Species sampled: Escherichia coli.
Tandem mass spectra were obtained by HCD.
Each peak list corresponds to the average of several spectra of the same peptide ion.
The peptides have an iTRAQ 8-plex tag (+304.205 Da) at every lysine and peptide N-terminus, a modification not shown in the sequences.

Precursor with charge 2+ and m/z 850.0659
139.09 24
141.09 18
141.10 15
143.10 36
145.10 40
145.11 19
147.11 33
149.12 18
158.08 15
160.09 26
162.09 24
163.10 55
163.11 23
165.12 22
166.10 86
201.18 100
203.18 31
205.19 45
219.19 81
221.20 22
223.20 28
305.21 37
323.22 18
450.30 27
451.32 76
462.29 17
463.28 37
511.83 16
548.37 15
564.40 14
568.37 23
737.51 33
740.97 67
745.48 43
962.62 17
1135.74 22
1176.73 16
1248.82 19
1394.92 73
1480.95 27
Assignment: KGEVLIK 0.99
Chemical formula: C57[13C]21H139N18[15N]3O19
Theoretical neutral mass: 1698.1172 Da
Share of listed intensity explained: 19%
Cleavages seen: 4 of 6
Protein match: S-(hydroxymethyl)glutathione dehydrogenase (frmA, P25437)
Residues: 27-33
Organism: Escherichia coli
Order not shown by the fragments: G2-V4
Fragment matches:
451.32 → y1
305.21 → intact tag
737.51 → b1
568.37 → b5^2+
1135.74 → b5
1248.82 → b6
962.62 → y6
511.83 → b4^2+
564.40 → y2